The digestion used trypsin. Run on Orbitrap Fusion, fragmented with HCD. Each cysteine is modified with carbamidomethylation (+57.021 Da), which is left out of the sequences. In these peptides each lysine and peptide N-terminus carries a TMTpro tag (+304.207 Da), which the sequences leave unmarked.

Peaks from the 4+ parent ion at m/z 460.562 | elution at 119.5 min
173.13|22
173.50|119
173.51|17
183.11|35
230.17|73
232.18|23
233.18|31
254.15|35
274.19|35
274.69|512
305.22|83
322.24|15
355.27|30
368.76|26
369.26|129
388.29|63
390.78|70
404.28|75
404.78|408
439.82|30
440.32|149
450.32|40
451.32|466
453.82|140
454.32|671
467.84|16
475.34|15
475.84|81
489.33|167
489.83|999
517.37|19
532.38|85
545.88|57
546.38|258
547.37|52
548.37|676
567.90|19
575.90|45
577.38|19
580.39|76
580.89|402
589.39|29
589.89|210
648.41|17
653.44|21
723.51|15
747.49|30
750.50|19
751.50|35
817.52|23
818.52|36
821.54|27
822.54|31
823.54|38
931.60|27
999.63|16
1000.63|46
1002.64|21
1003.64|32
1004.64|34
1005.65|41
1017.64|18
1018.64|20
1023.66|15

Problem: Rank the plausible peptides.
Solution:
1. KAVAISLPK (99%)

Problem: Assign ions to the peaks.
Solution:
* 274.69 = y2 2+
* 305.22 = cleaved tag
* 369.26 = b1 2+
* 404.78 = b2 2+
* 451.32 = y1
* 454.32 = b3 2+
* 489.83 = b4 2+
* 546.38 = b5 2+
* 548.37 = y2
* 580.89 = b6-H2O 2+
* 589.89 = b6 2+

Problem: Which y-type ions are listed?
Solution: y1 and y2.

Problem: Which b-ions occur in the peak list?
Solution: b1, b2, b3, b4, b5 and b6.

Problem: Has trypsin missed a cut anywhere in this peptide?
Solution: Cleavage was missed after K1, for a total of 1.

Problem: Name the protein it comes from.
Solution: Serpin H1 (Serpinh1, P19324), residues 299 to 307.